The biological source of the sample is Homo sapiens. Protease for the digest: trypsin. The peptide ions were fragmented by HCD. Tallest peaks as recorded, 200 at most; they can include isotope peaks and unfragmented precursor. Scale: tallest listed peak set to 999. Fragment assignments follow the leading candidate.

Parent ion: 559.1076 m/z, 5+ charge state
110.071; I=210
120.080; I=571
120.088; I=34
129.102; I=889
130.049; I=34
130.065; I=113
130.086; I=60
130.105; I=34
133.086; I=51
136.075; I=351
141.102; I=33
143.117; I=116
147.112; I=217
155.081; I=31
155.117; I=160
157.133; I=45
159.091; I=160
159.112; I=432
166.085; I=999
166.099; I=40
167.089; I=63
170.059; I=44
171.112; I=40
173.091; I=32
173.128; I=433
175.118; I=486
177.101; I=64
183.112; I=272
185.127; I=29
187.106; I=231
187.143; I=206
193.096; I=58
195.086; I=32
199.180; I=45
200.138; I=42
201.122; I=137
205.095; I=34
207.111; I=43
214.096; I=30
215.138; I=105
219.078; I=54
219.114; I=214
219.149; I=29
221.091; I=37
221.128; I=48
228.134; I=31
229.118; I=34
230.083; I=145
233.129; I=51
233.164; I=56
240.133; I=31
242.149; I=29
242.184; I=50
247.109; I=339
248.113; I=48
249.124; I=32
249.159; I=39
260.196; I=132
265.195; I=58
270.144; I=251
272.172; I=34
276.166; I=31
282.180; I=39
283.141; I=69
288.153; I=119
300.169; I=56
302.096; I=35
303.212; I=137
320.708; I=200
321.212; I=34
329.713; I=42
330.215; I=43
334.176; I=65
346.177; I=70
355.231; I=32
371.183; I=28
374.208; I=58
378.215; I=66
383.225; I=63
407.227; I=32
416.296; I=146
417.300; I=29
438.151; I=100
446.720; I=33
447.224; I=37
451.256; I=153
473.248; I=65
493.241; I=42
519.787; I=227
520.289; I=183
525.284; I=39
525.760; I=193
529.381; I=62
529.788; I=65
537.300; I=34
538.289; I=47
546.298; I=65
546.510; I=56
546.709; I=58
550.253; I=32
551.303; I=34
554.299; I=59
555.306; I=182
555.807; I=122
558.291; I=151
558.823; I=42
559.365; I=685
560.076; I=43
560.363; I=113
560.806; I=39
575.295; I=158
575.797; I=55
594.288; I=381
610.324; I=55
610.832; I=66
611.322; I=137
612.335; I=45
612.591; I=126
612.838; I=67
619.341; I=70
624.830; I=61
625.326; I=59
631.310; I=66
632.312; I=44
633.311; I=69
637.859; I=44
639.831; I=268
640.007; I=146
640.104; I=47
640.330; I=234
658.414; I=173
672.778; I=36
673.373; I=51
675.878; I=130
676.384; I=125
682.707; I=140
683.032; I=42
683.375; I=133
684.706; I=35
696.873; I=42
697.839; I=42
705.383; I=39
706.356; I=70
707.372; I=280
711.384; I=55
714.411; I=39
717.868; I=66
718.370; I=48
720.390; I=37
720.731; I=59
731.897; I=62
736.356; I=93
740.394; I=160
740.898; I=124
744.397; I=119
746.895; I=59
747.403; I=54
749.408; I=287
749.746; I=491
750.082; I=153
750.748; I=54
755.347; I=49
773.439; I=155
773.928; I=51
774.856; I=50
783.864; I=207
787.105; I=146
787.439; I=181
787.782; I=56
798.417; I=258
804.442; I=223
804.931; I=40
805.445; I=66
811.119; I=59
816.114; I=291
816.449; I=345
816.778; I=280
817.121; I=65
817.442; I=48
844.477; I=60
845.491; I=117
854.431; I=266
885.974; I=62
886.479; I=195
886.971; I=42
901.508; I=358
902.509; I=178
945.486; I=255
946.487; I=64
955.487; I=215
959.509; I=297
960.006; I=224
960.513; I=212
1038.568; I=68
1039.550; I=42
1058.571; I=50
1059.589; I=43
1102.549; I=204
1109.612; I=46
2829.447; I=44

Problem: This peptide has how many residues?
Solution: 24 amino acid residues.

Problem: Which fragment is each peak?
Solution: y1 +R (175.118), y2 +K (303.212), y3 +L (416.296), y4 +L (529.381), y4(2+) (265.195), y5 +E (658.414), y5(2+) (329.713), y6 +D (773.439), y7 +A (844.477), y8 +G (901.508), y8(2+) (451.256), y9 +H (1038.568), y9(2+) (519.787), y10 +A (1109.612), y10(2+) (555.306), y11(2+) +Q (619.341), y12(2+) +L (675.878), y13(2+) +E (740.394), y14(2+) +K (804.442), y15(2+) +Y (885.974), y16(2+) +F (959.509), y16(3+) (640.007), y17(3+) +K (682.707), y18(3+) +L (720.390), y19(3+) +S (749.408), y20(3+) +I (787.105), y21(3+) +S (816.114), b2 +VM[Oxidation] (247.109), b3 +V (346.177), b5 +SI (546.298), y3-NH3(2+) (200.138), y5-H2O(2+) (320.708), y6-H2O(2+) (378.215), y11-H2O(2+) (610.324), b2-CH4SO (183.112), b3-CH4SO (282.180), a2 (219.114), internal-SIS-H2O (270.144), internal-SIS (288.153), internal-M[Oxidation]VSI (447.224), imm H (110.071), imm F (120.080), imm Y (136.075), b2+i (248.113), y5-H2O(2+)+i (321.212), y3+i (417.300), y9(2+)+i (520.289), y10(2+)+i (555.807), y12(2+)+i (676.384), y18(3+)+i (720.731), y13(2+)+i (740.898), y19(3+)+i (749.746), y19(3+)+2i (750.082), y20(3+)+i (787.439), y21(3+)+i (816.449), y21(3+)+2i (816.778), y8+i (902.509), y16(2+)+i (960.006), y16(2+)+2i (960.513)

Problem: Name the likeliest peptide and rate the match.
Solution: VM[Oxidation]VSISLKFYKELQAHGADELLKR
Match confidence: almost certain, 99%
Competing matches: n/a

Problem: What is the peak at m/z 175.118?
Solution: m/z 175.118 is y1: the last residue (R), charge 1+.

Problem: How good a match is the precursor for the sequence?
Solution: Compared with the calculated m/z (559.1093), the error amounts to -3.1 ppm.